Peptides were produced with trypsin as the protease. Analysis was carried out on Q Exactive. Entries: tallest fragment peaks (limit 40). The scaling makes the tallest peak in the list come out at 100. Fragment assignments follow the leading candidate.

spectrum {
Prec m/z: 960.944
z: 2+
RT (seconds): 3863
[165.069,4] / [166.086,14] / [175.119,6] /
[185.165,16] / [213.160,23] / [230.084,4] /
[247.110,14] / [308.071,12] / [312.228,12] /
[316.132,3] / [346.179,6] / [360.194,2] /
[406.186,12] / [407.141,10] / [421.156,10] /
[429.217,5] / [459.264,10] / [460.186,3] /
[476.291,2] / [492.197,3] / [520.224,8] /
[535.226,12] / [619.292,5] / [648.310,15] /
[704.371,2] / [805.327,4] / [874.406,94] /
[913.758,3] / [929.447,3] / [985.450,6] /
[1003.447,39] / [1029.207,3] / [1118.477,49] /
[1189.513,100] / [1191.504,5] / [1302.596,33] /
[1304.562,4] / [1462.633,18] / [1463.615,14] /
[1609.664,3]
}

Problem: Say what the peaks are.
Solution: y10 1189.513, y7 874.406, y9 1118.477, y8 1003.447, y11 1302.596, b2 213.160, y12 1462.633, a2 185.165, y5 648.310, internal VM(ox) 247.110, b3 312.228, internal M(ox)C(cam) 308.071, y3 406.186, y4 535.226, internal M(ox)C(cam)I 421.156, internal VM(ox)C(cam) 407.141, b4 459.264, internal VM(ox)C(cam)I 520.224, internal VVM(ox) 346.179, y1 175.119, b5 619.292, y13++ 805.327, y13 1609.664, internal M(ox)C(cam)IA 492.197, internal C(cam)IAD 460.186

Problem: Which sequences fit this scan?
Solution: LVVM(ox)C(cam)IADEPELEC(cam)AR (confidence 99%)

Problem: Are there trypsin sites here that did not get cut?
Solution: Count: 0.